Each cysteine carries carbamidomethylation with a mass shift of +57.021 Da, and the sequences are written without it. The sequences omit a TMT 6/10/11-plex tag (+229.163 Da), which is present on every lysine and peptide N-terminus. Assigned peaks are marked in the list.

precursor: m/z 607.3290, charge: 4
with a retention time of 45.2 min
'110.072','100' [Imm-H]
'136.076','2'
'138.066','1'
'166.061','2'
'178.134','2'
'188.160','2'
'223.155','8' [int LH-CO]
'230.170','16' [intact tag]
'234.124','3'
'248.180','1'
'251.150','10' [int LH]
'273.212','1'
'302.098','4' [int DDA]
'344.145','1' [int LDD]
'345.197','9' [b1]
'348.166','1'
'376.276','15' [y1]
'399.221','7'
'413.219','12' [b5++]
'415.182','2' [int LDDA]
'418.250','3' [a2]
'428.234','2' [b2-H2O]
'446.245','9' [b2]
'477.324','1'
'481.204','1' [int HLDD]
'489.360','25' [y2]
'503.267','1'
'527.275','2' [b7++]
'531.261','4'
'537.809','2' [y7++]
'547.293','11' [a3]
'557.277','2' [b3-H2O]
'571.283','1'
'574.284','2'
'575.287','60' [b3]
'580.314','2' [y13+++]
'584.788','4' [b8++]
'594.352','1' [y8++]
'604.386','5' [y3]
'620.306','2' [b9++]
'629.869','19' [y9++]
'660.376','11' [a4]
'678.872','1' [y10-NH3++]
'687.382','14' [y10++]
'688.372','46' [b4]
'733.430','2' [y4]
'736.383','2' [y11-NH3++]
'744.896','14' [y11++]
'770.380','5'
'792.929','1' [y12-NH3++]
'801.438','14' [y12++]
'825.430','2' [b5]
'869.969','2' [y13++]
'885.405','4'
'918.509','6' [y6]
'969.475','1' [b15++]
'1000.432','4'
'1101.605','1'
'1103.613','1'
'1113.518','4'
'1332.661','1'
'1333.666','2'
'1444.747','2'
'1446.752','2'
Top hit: DTQ[Deamidated]LHLDDALRGQEDLK [99%]
Monoisotopic mass: 2425.2855 Da

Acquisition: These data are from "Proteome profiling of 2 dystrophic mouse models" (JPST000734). Sample organism: Mus musculus. Experimental condition: strain: C57BL/6 background; material: tibialis anterior muscle; health: mixed: healthy and Duchenne muscular dystrophy models; time: 16 weeks of age; multiplexed genotypes: wild type, mdx, mdx52 (3 mice each); fraction: IEF fraction 25. enzyme=trypsin. The instrument was Q Exactive, and the fragmentation method was HCD.